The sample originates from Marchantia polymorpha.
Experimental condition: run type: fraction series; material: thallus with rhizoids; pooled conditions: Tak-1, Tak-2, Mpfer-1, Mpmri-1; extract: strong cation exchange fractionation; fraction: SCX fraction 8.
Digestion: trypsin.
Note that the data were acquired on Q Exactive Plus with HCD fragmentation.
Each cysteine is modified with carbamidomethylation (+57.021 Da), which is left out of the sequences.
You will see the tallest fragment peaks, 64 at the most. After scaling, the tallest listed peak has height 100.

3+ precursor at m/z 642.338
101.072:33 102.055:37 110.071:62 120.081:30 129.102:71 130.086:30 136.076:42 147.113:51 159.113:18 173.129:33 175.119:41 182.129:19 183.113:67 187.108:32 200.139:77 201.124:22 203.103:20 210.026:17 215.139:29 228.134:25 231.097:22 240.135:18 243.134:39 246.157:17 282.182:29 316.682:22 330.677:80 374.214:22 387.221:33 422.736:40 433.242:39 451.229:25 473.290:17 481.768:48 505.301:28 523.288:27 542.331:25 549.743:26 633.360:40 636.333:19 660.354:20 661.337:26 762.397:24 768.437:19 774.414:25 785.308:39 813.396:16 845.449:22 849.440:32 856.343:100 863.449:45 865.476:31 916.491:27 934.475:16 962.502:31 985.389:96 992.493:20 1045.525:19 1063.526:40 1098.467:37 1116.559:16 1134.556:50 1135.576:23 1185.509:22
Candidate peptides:
* QVLEAHLAAETEQTGSIK | 99%
Modifications: none
Theoretical neutral mass: 1923.9902 Da
Backbone bonds with an ion: 9 of 17
Protein match: Acyl-coenzyme A oxidase (AXG93_1154s1820, A0A176WTU5)
Measured neutral mass: 1923.992 Da
Residues the ladder does not order: Q1-V2, L3-L7, T14-I17
Matched peaks:
a1 101.072
imm E 102.055
imm H 110.071
y1-H2O 129.102
y1-NH3 130.086
y1 147.113
int SI-CO 173.129
int SI-H2O 183.113
a2 200.139
int SI 201.124
int ET-CO 203.103
int LE-CO 215.139
b2 228.134
int ET 231.097
int LE 243.134
b6-H2O++ 330.677
y4-NH3 387.221
b8-H2O++ 422.736
int LEAH 451.229
y5 505.301
b5-H2O 523.288
y6 633.360
prec-H2O+++ 636.333
b6-H2O 660.354
b6-NH3 661.337
y7 762.397
b7-NH3 774.414
b8-NH3 845.449
y16++ 849.440
y8 863.449
b9-NH3 916.491
y9 992.493
b10-NH3 1045.525
y10 1063.526
y11-H2O 1116.559
y11 1134.556